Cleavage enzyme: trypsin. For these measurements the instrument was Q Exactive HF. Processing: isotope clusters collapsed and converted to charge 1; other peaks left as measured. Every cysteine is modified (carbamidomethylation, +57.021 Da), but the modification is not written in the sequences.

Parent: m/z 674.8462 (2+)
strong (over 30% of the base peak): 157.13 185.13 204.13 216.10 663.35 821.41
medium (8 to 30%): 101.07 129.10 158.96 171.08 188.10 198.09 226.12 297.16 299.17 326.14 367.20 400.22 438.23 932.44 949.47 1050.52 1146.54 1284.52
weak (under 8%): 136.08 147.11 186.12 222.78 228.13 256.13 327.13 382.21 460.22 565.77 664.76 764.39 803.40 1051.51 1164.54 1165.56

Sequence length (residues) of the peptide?
A total of 13 residues.

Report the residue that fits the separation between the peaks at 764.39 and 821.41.
The gap equals 57.02 and corresponds to glycine (G), which has a residue mass of 57.02.

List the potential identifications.
AINTQGTPQAYGK (prob. 99%)

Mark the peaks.
157.13 is a2, 663.35 is y6, 821.41 is y8, 204.13 is y2, 185.13 is b2, 216.10 is int NT, 367.20 is y3, 438.23 is y4, 299.17 is b3, 932.44 is y9-NH3, 297.16 is int PQA, 1050.52 is y10, 188.10 is int NT-CO, 949.47 is y9, 198.09 is int NT-H2O, 400.22 is b4, 226.12 is int PQ, 129.10 is y1-H2O, 101.07 is imm. Q, 1146.54 is y11-H2O, 382.21 is b4-H2O, 147.11 is y1, 460.22 is int PQAY, 803.40 is y8-H2O, 764.39 is y7, 186.12 is y2-H2O, 228.13 is int IN, 256.13 is int GTP, 136.08 is imm. Y

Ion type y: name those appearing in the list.
y1, y2, y3, y4, y6, y7, y8, y9 and y10.

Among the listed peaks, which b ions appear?
b2, b3 and b4.

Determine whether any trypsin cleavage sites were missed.
No.